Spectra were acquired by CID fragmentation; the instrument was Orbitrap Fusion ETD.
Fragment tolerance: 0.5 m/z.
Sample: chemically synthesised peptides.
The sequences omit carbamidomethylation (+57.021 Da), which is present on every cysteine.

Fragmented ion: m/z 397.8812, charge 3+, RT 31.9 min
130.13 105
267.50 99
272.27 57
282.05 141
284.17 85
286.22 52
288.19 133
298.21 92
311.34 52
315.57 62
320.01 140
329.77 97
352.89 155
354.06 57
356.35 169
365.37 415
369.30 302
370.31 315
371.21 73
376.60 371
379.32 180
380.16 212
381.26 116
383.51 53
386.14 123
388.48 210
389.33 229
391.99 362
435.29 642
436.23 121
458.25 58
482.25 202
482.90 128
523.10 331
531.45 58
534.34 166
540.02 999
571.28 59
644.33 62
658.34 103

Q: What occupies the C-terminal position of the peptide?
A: Arginine, i.e. R.

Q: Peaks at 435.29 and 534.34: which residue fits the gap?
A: With a residue mass of 99.07, valine (V) matches the gap of 99.05.

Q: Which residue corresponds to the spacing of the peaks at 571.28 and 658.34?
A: Measured gap 87.06 versus residue mass 87.03: a match to serine (S).

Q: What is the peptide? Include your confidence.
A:
1) LDRWSVM[+15.9949]IR (confidence 0.99)

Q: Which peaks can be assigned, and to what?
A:
mz,ion
267.50,y4++
286.22,b4++
288.19,y2
311.34,y5++
329.77,b5++
370.31,b6-H2O++
379.32,b6++
391.99,prec-H2O+++
435.29,y3
436.23,y3 iso1
482.25,y7++
534.34,y4
540.02,y8++
571.28,b4
658.34,b5

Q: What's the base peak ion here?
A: The peak at m/z 540.02 is the ion y8++, which here means the last 8 residues (DRWSVMIR), charge 2+.

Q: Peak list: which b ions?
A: b4, b5 and b6.